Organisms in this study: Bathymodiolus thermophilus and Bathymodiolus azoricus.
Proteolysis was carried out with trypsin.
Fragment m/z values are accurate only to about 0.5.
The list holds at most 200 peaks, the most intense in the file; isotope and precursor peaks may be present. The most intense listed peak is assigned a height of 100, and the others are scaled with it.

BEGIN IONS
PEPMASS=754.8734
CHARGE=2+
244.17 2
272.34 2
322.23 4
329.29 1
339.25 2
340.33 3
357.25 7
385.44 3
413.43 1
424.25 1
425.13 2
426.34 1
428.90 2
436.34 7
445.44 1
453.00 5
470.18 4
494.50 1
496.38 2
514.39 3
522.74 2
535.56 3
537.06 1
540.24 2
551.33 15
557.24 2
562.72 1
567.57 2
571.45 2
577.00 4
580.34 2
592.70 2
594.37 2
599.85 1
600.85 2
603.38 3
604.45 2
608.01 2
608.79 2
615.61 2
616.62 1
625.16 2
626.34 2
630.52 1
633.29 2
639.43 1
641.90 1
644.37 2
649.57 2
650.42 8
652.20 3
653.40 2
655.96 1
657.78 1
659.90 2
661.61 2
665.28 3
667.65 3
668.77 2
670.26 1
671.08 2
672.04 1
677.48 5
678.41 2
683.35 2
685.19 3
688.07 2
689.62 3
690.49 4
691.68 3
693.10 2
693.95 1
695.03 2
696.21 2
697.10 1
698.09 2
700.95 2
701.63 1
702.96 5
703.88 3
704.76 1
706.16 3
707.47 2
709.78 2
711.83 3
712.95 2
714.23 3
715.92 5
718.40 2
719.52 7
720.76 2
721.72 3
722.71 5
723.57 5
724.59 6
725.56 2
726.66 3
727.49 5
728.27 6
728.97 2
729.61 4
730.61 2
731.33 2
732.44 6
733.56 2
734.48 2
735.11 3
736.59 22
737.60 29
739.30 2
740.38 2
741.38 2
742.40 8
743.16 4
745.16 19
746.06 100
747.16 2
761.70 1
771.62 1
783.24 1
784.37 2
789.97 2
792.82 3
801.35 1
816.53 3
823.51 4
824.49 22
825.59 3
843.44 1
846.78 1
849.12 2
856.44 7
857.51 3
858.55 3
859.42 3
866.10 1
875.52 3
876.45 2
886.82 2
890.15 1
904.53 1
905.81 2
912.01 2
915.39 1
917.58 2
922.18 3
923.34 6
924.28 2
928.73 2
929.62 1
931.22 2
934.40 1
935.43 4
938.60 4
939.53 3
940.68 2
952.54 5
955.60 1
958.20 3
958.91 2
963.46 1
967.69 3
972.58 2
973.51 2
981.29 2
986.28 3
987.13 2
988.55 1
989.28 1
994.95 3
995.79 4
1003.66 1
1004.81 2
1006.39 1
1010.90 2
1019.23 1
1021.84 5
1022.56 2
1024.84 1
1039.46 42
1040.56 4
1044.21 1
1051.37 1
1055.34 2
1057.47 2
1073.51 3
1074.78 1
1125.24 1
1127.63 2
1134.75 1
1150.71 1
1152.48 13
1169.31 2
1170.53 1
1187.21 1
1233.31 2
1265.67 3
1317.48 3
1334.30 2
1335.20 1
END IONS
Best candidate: QDIISQSSVDNFR (99%)
PTMs: none
Elemental formula: C63H101N19O24
Theoretical neutral mass: 1507.7267 Da
Error: +3.7 ppm
Cleavages seen: 10 of 12
Observed mass: 1507.732 Da
Assigned peaks:
746.06,precursor-H2O++
1039.46,y9
737.60,y6
824.49,y7
551.33,y4
1152.48,y10
650.42,y5
719.52,y6-H2O
357.25,b3
436.34,y3
952.54,y8
1040.56,y9 iso1
322.23,y2
1073.51,b10
1265.67,y11
825.59,y7 iso1
340.33,b3-NH3
244.17,b2